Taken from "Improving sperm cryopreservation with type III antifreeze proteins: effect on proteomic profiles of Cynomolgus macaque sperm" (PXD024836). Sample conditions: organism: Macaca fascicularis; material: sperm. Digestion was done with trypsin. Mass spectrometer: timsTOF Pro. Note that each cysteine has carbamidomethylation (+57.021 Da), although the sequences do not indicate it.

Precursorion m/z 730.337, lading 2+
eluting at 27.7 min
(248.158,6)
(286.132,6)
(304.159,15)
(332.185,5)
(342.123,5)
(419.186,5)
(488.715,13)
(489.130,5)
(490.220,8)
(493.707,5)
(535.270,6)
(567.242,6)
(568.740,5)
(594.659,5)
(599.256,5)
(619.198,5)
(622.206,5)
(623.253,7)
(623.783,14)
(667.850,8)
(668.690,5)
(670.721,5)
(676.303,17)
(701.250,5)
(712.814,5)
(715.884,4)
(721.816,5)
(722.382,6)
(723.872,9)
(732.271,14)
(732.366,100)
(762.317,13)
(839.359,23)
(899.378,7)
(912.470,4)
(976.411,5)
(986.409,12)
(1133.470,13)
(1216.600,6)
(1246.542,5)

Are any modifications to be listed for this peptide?
Yes. Mods: deamidation on N10.

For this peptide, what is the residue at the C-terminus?
R = arginine.

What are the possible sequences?
NVLFSHLDDN(+0.98)ER, confident

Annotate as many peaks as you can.
304.159 [y2+]; 419.186 [y3+]; 493.707 [y8++]; 567.242 [y9++]; 623.783 [y10++]; 762.317 [y6+]; 899.378 [y7+]; 986.409 [y8+]; 1133.470 [y9+]

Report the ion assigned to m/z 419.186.
The ion observed at m/z 419.186 is y3+. It represents the last 3 residues (NER), charge 1+.

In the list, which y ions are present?
y2, y3, y6, y7, y8, y9 and y10.

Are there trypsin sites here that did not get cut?
It has none.